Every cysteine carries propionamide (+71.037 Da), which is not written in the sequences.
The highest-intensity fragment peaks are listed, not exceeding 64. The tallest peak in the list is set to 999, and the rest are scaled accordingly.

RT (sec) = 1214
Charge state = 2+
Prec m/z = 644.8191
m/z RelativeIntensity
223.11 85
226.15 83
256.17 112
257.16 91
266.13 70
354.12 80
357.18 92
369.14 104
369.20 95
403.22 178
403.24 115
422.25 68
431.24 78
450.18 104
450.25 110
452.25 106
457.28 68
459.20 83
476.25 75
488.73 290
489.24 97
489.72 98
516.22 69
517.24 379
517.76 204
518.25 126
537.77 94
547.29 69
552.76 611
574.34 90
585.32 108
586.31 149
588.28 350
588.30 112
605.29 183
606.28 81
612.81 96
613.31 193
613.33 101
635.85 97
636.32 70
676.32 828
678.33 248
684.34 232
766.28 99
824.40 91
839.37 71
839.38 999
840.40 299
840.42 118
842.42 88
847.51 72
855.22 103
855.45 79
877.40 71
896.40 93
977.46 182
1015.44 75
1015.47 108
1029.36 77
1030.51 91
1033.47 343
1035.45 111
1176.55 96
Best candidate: LAAGHYASDEVR
Assignment confidence: 0.99
Modified residues: none
Mass error: +2.2 ppm
Cleavages seen: 10 of 11
Protein: Spectrin alpha chain, non-erythrocytic 1 (SPTAN1, Q13813)
Residues: 428-439
Taxon: Homo sapiens
Measured neutral mass: 1287.624 Da
Stretches of unproven order: V11-R12
Identified fragments: y3 (403.22), y4 (518.25), y5 (605.29), y6 (676.32), y7 (839.38), y8^2+ (488.73), y9 (1033.47), y9^2+ (517.24), y10^2+ (552.76), y11^2+ (588.28), b3 (256.17), b5 (450.25), b6 (613.31), b7 (684.34), b10 (1015.44), y2-17 (257.16), y9-18 (1015.47), a5 (422.25), int HYAS (459.20)

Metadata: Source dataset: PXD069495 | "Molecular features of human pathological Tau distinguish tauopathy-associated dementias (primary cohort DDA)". Taxon: Homo sapiens. Sample details: material: cerebral cortex; clinical group: chronic traumatic encephalopathy; extract: sarkosyl-insoluble fraction. For digestion, trypsin was used. The spectra were recorded on timsTOF Pro.